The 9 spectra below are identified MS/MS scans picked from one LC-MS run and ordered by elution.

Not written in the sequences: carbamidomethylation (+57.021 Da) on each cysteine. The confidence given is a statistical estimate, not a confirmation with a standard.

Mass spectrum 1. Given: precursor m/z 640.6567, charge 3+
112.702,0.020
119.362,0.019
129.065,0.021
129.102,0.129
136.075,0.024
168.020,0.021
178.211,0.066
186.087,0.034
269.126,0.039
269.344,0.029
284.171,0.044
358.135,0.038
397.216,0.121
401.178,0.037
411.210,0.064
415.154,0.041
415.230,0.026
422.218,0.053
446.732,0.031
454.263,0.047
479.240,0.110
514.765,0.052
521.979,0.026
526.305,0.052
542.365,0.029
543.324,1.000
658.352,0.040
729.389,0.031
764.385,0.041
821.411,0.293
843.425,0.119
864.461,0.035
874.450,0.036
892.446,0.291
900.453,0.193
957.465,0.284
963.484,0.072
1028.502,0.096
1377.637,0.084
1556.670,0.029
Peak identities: 543.324 y_5, 658.352 y_6 +D, 729.389 y_7 +A, 843.425 y_9 +GG, 422.218 y_9++, 900.453 y_10 +G, 957.465 y_11 +G, 479.240 y_11++, 1028.502 y_12 +A, 514.765 y_12++, 764.385 b_8, 821.411 b_9 +G, 411.210 b_9++, 892.446 b_10 +A, 446.732 b_10++, 963.484 b_11 +A, 1377.637 b_17, 129.102 y_1-H2O, 526.305 y_5-NH3, 874.450 b_10-H2O, 129.065 int GA, 186.087 int GGA, 269.126 int PGN, 397.216 int PGNK, 136.075 Y immonium
Interpretation: KSYLSGGAGAAGGGGADPGNKK - 90%
Elemental formula: C80H130N26O29
Explained intensity: 87%
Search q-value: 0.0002
Precursor neutral mass: 1918.948 Da

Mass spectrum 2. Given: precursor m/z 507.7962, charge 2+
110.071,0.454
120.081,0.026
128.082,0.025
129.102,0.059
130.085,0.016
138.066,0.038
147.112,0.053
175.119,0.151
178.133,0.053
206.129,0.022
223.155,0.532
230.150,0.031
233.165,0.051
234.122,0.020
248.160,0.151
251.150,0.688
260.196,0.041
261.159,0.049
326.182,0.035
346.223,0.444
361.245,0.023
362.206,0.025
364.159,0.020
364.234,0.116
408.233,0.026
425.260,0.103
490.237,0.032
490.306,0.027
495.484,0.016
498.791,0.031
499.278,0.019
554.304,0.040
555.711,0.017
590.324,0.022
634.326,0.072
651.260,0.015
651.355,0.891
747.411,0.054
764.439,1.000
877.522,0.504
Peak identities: 175.119 y_1 +R, 425.260 y_3 +HI, 554.304 y_4 +E, 651.355 y_5 +P, 326.182 y_5++, 764.439 y_6 +L, 877.522 y_7 +L, 251.150 b_2 +HL, 364.234 b_3 +L, 590.324 b_5 +PE, 408.233 y_3-NH3, 634.326 y_5-NH3, 747.411 y_6-NH3, 346.223 b_3-H2O, 223.155 a_2, 498.791 precursor-H2O++, 499.278 precursor-NH3++, 364.159 int PEH, 110.071 H immonium
Interpretation: HLLPEHIR - 99%
Elemental formula: C46H75N15O11
Explained intensity: 87%
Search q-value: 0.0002
Precursor neutral mass: 1013.578 Da

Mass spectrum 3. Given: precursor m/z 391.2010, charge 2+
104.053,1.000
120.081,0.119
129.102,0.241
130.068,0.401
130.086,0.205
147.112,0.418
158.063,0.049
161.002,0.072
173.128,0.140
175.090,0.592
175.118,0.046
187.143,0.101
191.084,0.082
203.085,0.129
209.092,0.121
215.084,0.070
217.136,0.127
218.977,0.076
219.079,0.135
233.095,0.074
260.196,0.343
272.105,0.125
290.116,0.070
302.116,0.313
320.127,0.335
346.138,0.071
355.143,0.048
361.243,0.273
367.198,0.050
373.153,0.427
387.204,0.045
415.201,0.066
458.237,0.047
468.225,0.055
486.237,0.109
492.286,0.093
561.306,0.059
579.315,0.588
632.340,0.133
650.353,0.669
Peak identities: 147.112 y_1 +K, 260.196 y_2 +I, 361.243 y_3 +T, 492.286 y_4 +M, 579.315 y_5 +S, 650.353 y_6 +A, 203.085 b_2 +MA, 290.116 b_3 +S, 129.102 y_1-H2O, 130.086 y_1-NH3, 561.306 y_5-H2O, 632.340 y_6-H2O, 272.105 b_3-H2O, 175.090 a_2, 191.084 int SM-CO, 215.084 int MT-H2O, 219.079 int SM, 233.095 int MT, 302.116 int SMT-H2O, 320.127 int SMT, 104.053 M immonium
Interpretation: MASMTIK - 99%
Elemental formula: C32H60N8O10S2
Explained intensity: 73%
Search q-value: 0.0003
Precursor neutral mass: 780.387 Da

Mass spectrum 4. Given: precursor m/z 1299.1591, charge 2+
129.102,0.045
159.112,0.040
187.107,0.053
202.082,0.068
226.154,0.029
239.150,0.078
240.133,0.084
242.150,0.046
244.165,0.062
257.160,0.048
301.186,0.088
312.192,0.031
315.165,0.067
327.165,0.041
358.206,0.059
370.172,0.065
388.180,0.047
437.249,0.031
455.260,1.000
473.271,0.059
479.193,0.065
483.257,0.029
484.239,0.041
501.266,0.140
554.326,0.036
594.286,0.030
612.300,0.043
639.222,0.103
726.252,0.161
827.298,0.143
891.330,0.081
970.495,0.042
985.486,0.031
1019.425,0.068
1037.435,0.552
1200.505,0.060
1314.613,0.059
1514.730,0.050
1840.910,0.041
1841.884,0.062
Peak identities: 244.165 y_2 +PK, 301.186 y_3 +G, 358.206 y_4 +G, 455.260 y_5 +P, 554.326 y_6 +V, 970.495 y_10, 1314.613 y_13 +SQE, 1514.730 y_15 +SI, 1840.910 y_18 +PTQ, 187.107 b_2 +SV, 388.180 b_4 +SN, 501.266 b_5 +L, 129.102 y_1-H2O, 226.154 y_2-H2O, 370.172 b_4-H2O, 483.257 b_5-H2O, 484.239 b_5-NH3, 612.300 b_6-NH3, 159.112 a_2, 473.271 a_5, 202.082 int SN, 242.150 int LQ, 257.160 int QK, 315.165 int SNL, 327.165 int PTQ
Interpretation: SVSNLQKPTQSISQENTNSVPGGPK - 99%
Elemental formula: C108H181N33O41
Explained intensity: 59%
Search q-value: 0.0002
Precursor neutral mass: 2596.304 Da

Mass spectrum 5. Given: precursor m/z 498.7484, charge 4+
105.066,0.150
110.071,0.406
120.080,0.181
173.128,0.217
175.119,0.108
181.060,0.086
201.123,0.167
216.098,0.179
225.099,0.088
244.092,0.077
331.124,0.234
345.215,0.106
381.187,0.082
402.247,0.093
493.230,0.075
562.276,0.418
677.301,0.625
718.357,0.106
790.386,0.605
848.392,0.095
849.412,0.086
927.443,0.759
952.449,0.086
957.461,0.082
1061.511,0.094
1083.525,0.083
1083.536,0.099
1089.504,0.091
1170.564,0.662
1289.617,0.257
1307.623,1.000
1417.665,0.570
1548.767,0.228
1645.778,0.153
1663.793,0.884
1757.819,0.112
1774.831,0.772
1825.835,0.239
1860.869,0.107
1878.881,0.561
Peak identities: 175.119 y_1 +R, 402.247 y_4 +GGL, 562.276 y_5 +C, 677.301 y_6 +D, 790.386 y_7 +L, 927.443 y_8 +H, 1083.536 y_10 +GV, 1170.564 y_11 +S, 1307.623 y_12 +H, 1548.767 y_14 +LQ, 1663.793 y_15 +D, 1878.881 y_17 +SQ, 201.123 b_2 +LS, 1289.617 y_12-H2O, 1417.665 y_13-H2O, 1645.778 y_15-H2O, 1774.831 y_16-NH3, 1860.869 y_17-H2O, 173.128 a_2, 216.098 int SQ, 225.099 int HS, 244.092 int QD, 331.124 int SQD, 381.187 int HSGV, 110.071 H immonium
Interpretation: LSQDLQHSGVHLDCGGLR - 99%
Elemental formula: C82H134N28O28S
Explained intensity: 85%
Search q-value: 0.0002
Precursor neutral mass: 1990.964 Da

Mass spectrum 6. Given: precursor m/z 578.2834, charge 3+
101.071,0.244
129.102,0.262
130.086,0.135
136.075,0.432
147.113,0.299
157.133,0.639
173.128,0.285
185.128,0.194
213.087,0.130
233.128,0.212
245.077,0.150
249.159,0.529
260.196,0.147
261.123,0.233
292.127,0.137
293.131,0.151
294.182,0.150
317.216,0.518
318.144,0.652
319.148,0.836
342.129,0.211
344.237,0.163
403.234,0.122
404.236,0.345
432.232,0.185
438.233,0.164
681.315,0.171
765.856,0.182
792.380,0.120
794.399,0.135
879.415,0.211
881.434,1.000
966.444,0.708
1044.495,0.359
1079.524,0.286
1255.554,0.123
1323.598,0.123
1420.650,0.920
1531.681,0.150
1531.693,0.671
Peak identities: 147.113 y_1 +K, 792.380 y_6, 879.415 y_7 +S, 966.444 y_8 +S, 1079.524 y_9 +L, 1323.598 y_11 +DE, 1420.650 y_12 +P, 185.128 b_2 +AI, 129.102 y_1-H2O, 130.086 y_1-NH3, 1531.681 y_13-NH3, 765.856 y_13-H2O++, 157.133 a_2, 342.129 int PDE, 101.071 Q immonium
Interpretation: AIQPDELSSCGWNKK - 99%
Elemental formula: C74H117N21O25S
Explained intensity: 37%
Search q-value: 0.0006
Precursor neutral mass: 1731.828 Da

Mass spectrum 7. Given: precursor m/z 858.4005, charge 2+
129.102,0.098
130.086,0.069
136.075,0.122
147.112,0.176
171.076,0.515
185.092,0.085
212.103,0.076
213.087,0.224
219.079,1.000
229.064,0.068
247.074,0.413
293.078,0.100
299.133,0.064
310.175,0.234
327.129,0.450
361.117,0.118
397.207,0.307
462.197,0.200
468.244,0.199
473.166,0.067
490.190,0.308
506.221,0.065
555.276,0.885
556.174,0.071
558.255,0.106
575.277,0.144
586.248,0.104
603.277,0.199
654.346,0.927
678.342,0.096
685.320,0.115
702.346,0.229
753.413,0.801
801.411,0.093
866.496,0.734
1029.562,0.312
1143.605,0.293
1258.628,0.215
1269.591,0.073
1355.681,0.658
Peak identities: 147.112 y_1 +K, 310.175 y_2 +Y, 397.207 y_3 +S, 468.244 y_4 +A, 555.276 y_5 +S, 654.346 y_6 +V, 753.413 y_7 +V, 866.496 y_8 +L, 1029.562 y_9 +Y, 1143.605 y_10 +N, 1258.628 y_11 +D, 1355.681 y_12 +P, 678.342 y_12++, 247.074 b_2 +DM, 361.117 b_3 +N, 129.102 y_1-H2O, 130.086 y_1-NH3, 229.064 b_2-H2O, 556.174 b_5-NH3, 219.079 a_2, 185.092 int PD-CO, 212.103 int NP, 213.087 int PD, 327.129 int NPD, 490.190 int PDNY, 506.221 int DNYL, 603.277 int PDNYL, 702.346 int PDNYLV, 136.075 Y immonium
Interpretation: DMNPDNYLVVSASYK - 99%
Elemental formula: C75H114N18O26S
Explained intensity: 86%
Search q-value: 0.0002
Precursor neutral mass: 1714.786 Da

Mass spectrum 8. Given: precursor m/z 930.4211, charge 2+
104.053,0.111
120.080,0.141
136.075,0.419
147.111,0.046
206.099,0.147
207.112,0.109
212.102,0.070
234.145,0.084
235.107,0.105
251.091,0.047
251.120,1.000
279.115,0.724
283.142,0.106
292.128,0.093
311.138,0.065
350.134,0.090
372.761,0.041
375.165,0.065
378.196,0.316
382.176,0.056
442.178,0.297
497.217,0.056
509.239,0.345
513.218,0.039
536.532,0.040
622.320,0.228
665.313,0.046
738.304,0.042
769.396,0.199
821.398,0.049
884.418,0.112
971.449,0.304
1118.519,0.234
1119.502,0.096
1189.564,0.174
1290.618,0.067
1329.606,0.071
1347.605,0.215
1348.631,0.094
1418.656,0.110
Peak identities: 147.111 y_1 +K, 234.145 y_2 +S, 378.196 y_4 +GS, 509.239 y_5 +M, 622.320 y_6 +L, 769.396 y_7 +F, 884.418 y_8 +D, 971.449 y_9 +S, 1118.519 y_10 +F, 1189.564 y_11 +A, 1290.618 y_12 +T, 1347.605 y_13 +G, 1418.656 y_14 +A, 279.115 b_2 +MF, 442.178 b_3 +Y, 513.218 b_4 +A, 1329.606 y_13-H2O, 665.313 y_13-H2O++, 251.120 a_2, 207.112 int YA-CO, 235.107 int YA, 283.142 int FY-CO, 292.128 int YAG, 311.138 int FY, 350.134 int FSD, 382.176 int FYA, 104.053 M immonium, 120.080 F immonium, 136.075 Y immonium
Interpretation: MFYAGTAFSDFLMGSSK - 99%
Elemental formula: C85H122N18O25S2
Explained intensity: 89%
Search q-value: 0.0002
Precursor neutral mass: 1858.828 Da

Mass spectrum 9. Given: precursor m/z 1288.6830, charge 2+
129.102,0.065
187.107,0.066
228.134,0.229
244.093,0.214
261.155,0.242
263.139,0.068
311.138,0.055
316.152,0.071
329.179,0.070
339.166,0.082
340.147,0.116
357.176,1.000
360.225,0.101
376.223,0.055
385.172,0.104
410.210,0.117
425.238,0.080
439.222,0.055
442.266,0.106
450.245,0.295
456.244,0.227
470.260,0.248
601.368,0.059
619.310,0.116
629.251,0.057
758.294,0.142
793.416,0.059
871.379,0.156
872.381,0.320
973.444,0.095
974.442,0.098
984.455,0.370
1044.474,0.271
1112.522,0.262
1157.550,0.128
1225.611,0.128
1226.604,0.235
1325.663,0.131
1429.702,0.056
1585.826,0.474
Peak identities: 261.155 y_2 +NK, 360.225 y_3 +V, 601.368 y_5 +QL, 228.134 b_2 +IN, 357.176 b_3 +E, 470.260 b_4 +I, 129.102 y_1-H2O, 339.166 b_3-H2O, 340.147 b_3-NH3, 329.179 a_3, 442.266 a_4, 376.223 int IVY, 410.210 int VYF, 456.244 int NEIV, 629.251 int PFCHS, 758.294 int PFCHSE
Interpretation: INEIVYFLPFCHSELIQLVNK - 90%
Elemental formula: C121H186N28O32S
Explained intensity: 43%
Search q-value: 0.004
Precursor neutral mass: 2575.351 Da

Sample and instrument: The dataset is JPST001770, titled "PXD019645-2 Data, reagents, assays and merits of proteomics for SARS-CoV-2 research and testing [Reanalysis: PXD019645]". Enzyme: trypsin. MS used: Orbitrap Fusion Lumos.